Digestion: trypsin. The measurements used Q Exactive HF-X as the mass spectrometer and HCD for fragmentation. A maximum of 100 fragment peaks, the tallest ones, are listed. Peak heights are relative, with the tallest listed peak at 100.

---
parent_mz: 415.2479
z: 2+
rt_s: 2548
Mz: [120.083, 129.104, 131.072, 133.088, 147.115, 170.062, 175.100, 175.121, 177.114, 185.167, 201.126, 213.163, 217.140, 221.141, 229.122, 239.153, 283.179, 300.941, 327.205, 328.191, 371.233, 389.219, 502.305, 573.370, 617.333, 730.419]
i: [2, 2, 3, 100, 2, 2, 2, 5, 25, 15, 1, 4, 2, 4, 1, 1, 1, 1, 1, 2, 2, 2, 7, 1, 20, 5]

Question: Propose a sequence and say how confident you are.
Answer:
#1 VLDLVDR (99%)

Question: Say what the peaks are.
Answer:
| m/z | ion |
|---|---|
| 175.121 | y1+ |
| 185.167 | a2+ |
| 213.163 | b2+ |
| 328.191 | b3+ |
| 389.219 | y3+ |
| 502.305 | y4+ |
| 617.333 | y5+ |
| 730.419 | y6+ |